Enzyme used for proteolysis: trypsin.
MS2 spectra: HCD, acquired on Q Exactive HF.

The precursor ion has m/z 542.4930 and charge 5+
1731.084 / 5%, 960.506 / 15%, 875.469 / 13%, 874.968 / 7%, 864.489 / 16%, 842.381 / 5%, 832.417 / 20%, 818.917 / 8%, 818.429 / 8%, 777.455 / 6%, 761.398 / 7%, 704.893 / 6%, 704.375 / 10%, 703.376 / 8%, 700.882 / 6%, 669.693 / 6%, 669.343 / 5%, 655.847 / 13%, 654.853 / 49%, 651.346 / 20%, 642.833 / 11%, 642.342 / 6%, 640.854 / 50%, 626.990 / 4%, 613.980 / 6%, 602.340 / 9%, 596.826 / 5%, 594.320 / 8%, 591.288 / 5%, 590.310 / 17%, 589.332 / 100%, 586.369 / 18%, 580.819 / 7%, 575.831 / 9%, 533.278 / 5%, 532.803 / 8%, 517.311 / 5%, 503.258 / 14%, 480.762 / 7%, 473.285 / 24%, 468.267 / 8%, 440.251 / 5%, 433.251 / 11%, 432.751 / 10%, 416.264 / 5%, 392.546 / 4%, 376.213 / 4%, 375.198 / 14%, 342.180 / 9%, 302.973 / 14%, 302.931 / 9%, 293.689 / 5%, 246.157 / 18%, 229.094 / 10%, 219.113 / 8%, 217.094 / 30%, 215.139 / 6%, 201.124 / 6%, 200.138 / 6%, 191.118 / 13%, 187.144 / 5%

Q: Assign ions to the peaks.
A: 246.157 is y_2 | 375.198 is y_3 | 503.258 is y_4 | 703.376 is y_6 | 832.417 is y_7 | 960.506 is y_8 | 480.762 is y_8++ | 594.320 is y_10++ | 651.346 is y_11++ | 700.882 is y_12++ | 376.213 is b_6++ | 440.251 is b_7++ | 589.332 is b_10++ | 654.853 is b_11++ | 704.375 is b_12++ | 761.398 is b_13++ | 818.429 is b_14++ | 874.968 is b_15++ | 642.342 is y_11-H2O++ | 642.833 is y_11-NH3++ | 580.819 is b_10-NH3++ | 200.138 is a_2 | 201.124 is int. IS | 229.094 is int. NN | 342.180 is int. NNL | 875.469 is b_15++ isotope

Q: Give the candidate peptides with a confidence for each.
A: NLRPNRQLANMVNNLKEISQEAR
Confidence: almost certain

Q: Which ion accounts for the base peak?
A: For m/z 589.332, the assignment is b_10++: the first 10 residues (NLRPNRQLAN), charge 2+.